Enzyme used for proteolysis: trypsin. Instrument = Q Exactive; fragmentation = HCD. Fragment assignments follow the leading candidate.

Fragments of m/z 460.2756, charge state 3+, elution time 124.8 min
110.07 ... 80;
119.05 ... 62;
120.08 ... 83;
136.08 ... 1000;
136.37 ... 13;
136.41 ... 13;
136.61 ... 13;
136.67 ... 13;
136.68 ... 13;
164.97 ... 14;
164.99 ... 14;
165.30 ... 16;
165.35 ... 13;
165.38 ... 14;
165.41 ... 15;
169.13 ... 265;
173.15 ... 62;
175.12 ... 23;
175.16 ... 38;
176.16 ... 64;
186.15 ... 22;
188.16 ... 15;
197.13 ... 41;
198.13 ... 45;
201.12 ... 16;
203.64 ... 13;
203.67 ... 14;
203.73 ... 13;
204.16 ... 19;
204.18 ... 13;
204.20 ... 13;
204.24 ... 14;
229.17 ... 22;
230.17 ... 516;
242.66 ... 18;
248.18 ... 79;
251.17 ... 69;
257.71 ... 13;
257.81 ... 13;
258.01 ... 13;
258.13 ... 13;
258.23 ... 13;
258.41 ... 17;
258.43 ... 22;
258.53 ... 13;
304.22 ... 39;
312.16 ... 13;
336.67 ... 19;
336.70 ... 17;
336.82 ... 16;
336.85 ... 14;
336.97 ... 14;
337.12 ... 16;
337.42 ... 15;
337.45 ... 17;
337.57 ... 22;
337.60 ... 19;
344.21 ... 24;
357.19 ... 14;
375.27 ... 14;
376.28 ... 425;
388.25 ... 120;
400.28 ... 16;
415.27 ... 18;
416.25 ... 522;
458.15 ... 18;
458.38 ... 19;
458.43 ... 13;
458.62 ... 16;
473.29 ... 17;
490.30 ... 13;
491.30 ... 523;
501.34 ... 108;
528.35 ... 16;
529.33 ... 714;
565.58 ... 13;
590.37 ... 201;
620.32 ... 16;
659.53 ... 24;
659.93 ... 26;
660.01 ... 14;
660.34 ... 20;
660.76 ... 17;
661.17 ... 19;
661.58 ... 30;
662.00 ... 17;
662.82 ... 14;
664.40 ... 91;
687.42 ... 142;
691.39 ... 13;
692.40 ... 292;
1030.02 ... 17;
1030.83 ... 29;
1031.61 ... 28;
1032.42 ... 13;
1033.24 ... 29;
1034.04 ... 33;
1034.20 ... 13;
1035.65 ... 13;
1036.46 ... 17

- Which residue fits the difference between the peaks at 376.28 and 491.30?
  They sit 115.02 apart, and that matches aspartate (D) (residue mass 115.03).

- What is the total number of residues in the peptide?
  It contains 7 residues.

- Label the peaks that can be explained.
  376.28: y1, 491.30: y2, 590.37: y3, 687.42: y4, 344.21: y4^2+, 416.25: b1, 529.33: b2, 692.40: b3, 473.29: y2-H2O, 388.25: a1, 501.34: a2, 664.40: a3, 169.13: int. PV-CO, 197.13: int. PV, 312.16: int. PVD, 136.08: Y immonium, 230.17: cleaved tag

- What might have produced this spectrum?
    [TMT6plex]-WLYPVDK[TMT6plex]: 99%

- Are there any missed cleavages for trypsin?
  No, none.

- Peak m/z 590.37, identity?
  The signal at m/z 590.37 corresponds to y3, namely the last 3 residues (VDK), charge 1+.

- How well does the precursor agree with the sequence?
  With a calculated m/z of 460.2760, the error comes to -0.9 ppm.

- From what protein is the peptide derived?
  Lipid scramblase CLPTM1L (Clptm1l, Q8BXA5), residues 512 to 518.